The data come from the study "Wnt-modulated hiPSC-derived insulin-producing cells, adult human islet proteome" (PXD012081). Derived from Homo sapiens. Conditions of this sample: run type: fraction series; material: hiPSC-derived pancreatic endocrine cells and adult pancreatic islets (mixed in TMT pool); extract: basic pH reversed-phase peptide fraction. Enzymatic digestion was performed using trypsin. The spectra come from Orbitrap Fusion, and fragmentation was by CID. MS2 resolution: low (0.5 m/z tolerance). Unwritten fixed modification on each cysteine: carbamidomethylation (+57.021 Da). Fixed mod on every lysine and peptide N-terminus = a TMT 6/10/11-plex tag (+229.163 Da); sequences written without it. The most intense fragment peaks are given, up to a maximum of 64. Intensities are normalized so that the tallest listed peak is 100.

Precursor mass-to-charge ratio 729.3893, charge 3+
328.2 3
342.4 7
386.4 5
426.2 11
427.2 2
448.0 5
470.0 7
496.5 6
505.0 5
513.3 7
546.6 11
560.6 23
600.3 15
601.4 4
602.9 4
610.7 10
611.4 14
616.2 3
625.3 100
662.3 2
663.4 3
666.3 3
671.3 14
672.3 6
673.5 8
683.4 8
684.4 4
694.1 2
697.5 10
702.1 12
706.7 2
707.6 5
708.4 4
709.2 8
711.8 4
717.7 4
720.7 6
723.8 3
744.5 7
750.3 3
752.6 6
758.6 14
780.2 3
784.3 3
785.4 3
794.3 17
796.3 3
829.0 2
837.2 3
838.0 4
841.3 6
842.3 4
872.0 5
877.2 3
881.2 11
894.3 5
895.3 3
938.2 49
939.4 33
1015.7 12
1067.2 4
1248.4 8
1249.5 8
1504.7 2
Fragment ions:
625.3  b10++
560.6  b9++
794.3  b14++
600.3  y6
758.6  b13++
671.3  y7
702.1  b12++
881.2  b16++
426.2  y4
683.4  b4
673.5  b11++
470.0  y10++
513.3  y5
672.3  y7 iso1
872.0  b16-H2O++
386.4  b1
601.4  y6 iso1
684.4  b4 iso1
784.3  y8
427.2  y4 iso1
Ranking: {"RPAEPGGPQEPGLASSPPGR": "99%"}
PTMs: only the fixed ones
Molecular formula: C91[13C]4H153N28[15N]O30
Bond coverage: 10 of 19
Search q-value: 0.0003
Protein's organism: Homo sapiens
Precursor neutral mass: 2185.146 Da
Residues the ladder does not order: P2-E4, P5-Q9, P17-R20